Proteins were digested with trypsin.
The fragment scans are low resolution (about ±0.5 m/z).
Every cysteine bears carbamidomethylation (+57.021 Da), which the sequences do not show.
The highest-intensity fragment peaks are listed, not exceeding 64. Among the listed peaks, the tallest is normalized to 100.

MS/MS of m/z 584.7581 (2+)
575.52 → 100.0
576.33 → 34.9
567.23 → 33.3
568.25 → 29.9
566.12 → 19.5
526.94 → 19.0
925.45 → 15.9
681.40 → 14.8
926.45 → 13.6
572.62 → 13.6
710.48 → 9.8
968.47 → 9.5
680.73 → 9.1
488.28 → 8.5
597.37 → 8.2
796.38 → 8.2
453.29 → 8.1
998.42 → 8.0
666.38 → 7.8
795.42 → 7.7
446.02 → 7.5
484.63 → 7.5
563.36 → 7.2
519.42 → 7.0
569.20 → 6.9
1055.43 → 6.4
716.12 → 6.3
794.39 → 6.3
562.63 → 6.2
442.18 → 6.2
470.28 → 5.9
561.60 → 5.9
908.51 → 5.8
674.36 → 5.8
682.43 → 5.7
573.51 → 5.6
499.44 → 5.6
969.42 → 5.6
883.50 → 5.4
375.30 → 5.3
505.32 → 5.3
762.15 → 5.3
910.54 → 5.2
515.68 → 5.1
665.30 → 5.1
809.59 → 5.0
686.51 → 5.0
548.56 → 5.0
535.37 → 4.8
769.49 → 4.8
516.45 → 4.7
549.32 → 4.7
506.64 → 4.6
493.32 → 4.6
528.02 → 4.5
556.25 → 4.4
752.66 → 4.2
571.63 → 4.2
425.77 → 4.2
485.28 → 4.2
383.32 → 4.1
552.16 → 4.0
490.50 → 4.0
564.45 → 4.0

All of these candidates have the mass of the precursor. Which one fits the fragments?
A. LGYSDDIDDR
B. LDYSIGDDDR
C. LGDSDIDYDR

C - LGDSDIDYDR. A count of matched b and y ions gives 4 for A, 3 for B and 12 for C.

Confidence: 99%
Fragment assignments:
y3	453.29
b5-H2O	470.28
b5	488.28
y4	568.25
y4 isotope	569.20
parent-H2O(2+)	575.52
y5	681.40
y5 isotope	682.43
y6	796.38
y7	883.50
y8	998.42
y9	1055.43